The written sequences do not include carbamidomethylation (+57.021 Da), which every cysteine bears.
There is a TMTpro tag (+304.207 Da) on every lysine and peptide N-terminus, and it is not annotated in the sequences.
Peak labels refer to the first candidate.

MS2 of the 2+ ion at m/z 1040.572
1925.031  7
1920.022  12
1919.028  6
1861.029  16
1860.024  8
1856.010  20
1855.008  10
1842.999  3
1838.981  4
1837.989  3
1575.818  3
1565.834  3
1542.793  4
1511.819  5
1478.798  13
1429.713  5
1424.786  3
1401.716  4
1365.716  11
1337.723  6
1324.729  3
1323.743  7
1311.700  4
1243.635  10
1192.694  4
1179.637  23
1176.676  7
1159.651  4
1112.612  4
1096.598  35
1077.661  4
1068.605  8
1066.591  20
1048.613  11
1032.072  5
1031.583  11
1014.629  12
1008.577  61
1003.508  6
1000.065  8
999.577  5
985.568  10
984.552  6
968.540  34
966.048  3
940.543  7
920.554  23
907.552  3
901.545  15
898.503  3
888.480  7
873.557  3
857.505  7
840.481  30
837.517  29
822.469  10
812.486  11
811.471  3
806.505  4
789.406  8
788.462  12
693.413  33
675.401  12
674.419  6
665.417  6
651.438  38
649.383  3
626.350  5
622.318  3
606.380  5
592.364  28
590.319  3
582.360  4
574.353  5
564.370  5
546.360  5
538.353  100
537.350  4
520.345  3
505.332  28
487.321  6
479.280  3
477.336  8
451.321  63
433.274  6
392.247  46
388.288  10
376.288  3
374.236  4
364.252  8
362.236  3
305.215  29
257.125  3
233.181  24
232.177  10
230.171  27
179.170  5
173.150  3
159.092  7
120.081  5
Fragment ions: 538.353 -> y2, 451.321 -> y1, 1008.577 -> parent-CH4SO^2, 392.247 -> b1, 651.438 -> y3, 1096.598 -> b7, 968.540 -> b6, 693.413 -> b4, 840.481 -> b5, 305.215 -> whole tag, 837.517 -> y4, 592.364 -> b3, 505.332 -> b2, 920.554 -> y5-CH4SO, 1179.637 -> b8-CH4SO, 1478.798 -> b10-CH4SO, 675.401 -> b4-H2O, 1365.716 -> b9-CH4SO, 812.486 -> a5, 1048.613 -> y6-CH4SO, 822.469 -> b5-H2O, 1243.635 -> b8, 477.336 -> a2, 1068.605 -> a7, 364.252 -> a1, 940.543 -> a6, 1176.676 -> y7-CH4SO, 1323.743 -> y8-CH4SO, 159.092 -> W immonium, 984.552 -> y5, 665.417 -> a4, 487.321 -> b2-H2O, 1511.819 -> y10-CH4SO, 574.353 -> b3-H2O, 1429.713 -> b9, 120.081 -> F immonium, 564.370 -> a3, 1401.716 -> a9, 1542.793 -> b10, 1112.612 -> y6, 1424.786 -> y9-CH4SO, 257.125 -> internal QQ, 1575.818 -> y10, 1565.834 -> b11-CH4SO, 520.345 -> y2-H2O
Peptide matches:
1) SLSTFQQM(ox)WISK, 0.99
Modified residues: oxidation on M8 | Theoretical neutral mass: 2079.1320 Da | Measured neutral mass: 2079.129 Da | Cleavage: one end was not made by the enzyme | Residues whose order the peaks leave open: none

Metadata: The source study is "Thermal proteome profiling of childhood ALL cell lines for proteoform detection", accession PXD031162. Sample: Homo sapiens. Proteins were cut into peptides with trypsin. Instrument and fragmentation method: Q Exactive HF, HCD.